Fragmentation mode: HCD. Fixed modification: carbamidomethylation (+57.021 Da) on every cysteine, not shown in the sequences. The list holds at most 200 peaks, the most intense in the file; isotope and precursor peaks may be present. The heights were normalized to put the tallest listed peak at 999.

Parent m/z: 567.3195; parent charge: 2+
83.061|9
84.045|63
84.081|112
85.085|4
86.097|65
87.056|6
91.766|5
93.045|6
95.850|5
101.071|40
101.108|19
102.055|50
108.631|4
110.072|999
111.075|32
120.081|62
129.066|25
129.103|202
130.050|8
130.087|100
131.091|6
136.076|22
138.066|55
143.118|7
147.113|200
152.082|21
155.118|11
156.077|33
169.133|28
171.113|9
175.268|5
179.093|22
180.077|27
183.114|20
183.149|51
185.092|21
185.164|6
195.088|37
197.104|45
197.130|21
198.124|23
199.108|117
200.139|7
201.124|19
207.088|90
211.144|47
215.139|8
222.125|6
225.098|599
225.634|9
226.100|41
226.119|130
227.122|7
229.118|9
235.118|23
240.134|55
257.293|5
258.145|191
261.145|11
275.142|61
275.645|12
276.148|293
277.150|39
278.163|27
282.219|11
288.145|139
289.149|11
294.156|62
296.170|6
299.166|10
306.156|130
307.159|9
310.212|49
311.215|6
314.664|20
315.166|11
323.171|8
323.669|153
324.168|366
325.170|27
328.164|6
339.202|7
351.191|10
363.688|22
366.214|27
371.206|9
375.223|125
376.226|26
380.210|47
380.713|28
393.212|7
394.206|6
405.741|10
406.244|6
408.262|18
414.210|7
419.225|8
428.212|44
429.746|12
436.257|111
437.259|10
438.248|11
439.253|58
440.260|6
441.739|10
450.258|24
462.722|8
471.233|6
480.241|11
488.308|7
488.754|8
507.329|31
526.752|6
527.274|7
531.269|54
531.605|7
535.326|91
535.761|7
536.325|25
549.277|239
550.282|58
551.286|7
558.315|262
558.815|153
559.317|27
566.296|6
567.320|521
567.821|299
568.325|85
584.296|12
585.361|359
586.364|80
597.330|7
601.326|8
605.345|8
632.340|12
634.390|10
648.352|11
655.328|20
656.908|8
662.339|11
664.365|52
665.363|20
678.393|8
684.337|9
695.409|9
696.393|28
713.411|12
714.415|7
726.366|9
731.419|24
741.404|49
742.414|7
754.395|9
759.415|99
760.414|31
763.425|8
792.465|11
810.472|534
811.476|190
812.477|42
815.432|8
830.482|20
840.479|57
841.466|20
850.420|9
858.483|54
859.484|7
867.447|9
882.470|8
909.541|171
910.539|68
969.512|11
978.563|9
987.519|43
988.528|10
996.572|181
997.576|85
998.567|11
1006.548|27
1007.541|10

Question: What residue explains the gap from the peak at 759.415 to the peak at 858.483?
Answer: A difference of 99.068 is observed; it matches valine (V), residue mass 99.068.

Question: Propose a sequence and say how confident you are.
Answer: HSVPQPLVEK (prob. 99%)

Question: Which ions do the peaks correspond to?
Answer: y1 = 147.113; y3 = 375.223; y4 = 488.308; y5 = 585.361; y7 = 810.472; y7++ = 405.741; y8 = 909.541; y9 = 996.572; b2 = 225.098; b3 = 324.168; b5 = 549.277; b5++ = 275.142; b6++ = 323.669; b7 = 759.415; b7++ = 380.210; b8 = 858.483; b8++ = 429.746; b9 = 987.519; y1-H2O = 129.103; y1-NH3 = 130.087; y2-H2O = 258.145; y6-H2O = 695.409; y6-NH3 = 696.393; y7-H2O = 792.465; y9-H2O = 978.563; b2-H2O = 207.088; b3-H2O = 306.156; b5-H2O = 531.269; b6-H2O++ = 314.664; b7-H2O = 741.404; b7-H2O++ = 371.206; b8-H2O = 840.479; b9-H2O = 969.512; a2 = 197.104; a3 = 296.170; a7 = 731.419; parent-H2O++ = 558.315; parent++ = 567.320; internal VP-CO = 169.133; internal PL-CO = 183.149; internal VP = 197.130; internal PQ-CO = 198.124; internal VE-CO = 201.124; internal PL = 211.144; internal PQ = 226.119; internal VE = 229.118; internal PLV = 310.212; internal PQP = 323.171; internal QPL = 339.202; internal PQPL = 436.257; internal PLVE = 439.253; internal PQPLV = 535.326; internal PQPLVE = 664.365; E-H2O immonium = 84.045; K-NH3 immonium = 84.081; L/I immonium = 86.097; Q immonium = 101.071; K immonium = 101.108; E immonium = 102.055; H immonium = 110.072; K-NH3 immonium iso1 = 85.085; H immonium iso1 = 111.075; y1-NH3 iso1 = 131.091; b2 iso1 = 226.100; internal PQ iso1 = 227.122; b5++ iso1 = 275.645; b3-H2O iso1 = 307.159; internal PLV iso1 = 311.215; b6-H2O++ iso1 = 315.166; b3 iso1 = 325.170; y3 iso1 = 376.226; b7++ iso1 = 380.713; y7++ iso1 = 406.244; internal PQPL iso1 = 437.259; internal PLVE iso1 = 440.260; internal PQPLV iso1 = 536.325; b5 iso1 = 550.282; b5 iso2 = 551.286; parent-H2O++ iso1 = 558.815; parent-H2O++ iso2 = 559.317; parent++ iso1 = 567.821; parent++ iso2 = 568.325; y5 iso1 = 586.364; internal PQPLVE iso1 = 665.363; b7-H2O iso1 = 742.414; b7 iso1 = 760.414; y7 iso1 = 811.476; y7 iso2 = 812.477; b8 iso1 = 859.484; y8 iso1 = 910.539; b9 iso1 = 988.528; y9 iso1 = 997.576

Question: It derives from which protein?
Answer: Cordon-bleu protein-like 1 (COBLL1, Q53SF7), residues 924 to 933.

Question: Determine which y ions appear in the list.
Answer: y1, y3, y4, y5, y7, y8 and y9.